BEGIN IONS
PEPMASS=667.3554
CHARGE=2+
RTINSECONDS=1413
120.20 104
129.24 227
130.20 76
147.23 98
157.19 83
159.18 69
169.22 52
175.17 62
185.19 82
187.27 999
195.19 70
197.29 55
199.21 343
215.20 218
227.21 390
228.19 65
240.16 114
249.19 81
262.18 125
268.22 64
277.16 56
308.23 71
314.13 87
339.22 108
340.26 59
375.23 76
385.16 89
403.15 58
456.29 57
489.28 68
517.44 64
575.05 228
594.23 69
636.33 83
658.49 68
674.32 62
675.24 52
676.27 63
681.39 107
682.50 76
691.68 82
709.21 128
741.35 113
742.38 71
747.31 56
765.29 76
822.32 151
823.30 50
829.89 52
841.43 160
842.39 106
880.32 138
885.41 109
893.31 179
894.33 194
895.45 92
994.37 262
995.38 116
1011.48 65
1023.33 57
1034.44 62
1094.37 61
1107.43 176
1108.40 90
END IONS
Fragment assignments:
y1	147.23
a2	199.21
b2	227.21
y5	594.23
p-H2O²⁺	658.49
y6	709.21
y7	822.32
y7 isotope	823.30
y8	893.31
y9	994.37
y9 isotope	995.38
y10	1107.43
y10 isotope	1108.40
Rank 1: LLLTAIDC[Carbamidomethyl]TDAK
Match confidence: firm, 98%
Could also be: -
Modified residues: carbamidomethylation on C8; Calculated monoisotopic mass: 1332.6959 Da; Error: +0.3 ppm; Backbone bonds with an ion: 7 of 11; Protein: LD11307p (Dmel\CG8545, A1Z909); Observed mass: 1332.696 Da; Stretches of unproven order: C8-A11

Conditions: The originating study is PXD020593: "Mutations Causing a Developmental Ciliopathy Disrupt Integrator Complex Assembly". The study covers Drosophila melanogaster and Homo sapiens. Protein digestion was performed with trypsin. Acquired on Orbitrap Fusion. Low-resolution MS/MS; allow 0.5 m/z on fragment masses.